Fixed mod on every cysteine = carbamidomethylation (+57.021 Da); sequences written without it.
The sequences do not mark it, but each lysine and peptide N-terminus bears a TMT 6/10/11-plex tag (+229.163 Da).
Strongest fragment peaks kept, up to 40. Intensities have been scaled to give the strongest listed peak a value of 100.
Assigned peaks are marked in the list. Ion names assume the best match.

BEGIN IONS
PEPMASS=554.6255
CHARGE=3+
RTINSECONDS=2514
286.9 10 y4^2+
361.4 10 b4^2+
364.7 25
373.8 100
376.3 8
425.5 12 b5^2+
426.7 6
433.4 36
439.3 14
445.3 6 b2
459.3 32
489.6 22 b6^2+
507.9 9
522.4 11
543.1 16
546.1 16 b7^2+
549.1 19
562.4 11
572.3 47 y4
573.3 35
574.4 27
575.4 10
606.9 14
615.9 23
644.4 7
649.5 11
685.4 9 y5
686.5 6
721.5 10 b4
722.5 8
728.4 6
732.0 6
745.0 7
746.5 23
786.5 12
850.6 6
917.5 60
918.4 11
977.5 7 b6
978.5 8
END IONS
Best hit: QSEFQQLPYHR (0.99)
PTMs: only the fixed ones
Chemical formula: C72[13C]4H113N20[15N]O21
Monoisotopic mass: 1660.8524 Da
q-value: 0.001
Order not fixed by the main ion series: Q1-S2, E3-F4, P8-R11

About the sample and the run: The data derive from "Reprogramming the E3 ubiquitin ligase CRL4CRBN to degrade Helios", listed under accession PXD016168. Sample origin: Homo sapiens. Digestion of the proteins employed trypsin. Measured on Orbitrap Fusion Lumos (CID). Fragment tolerance: 0.5 m/z.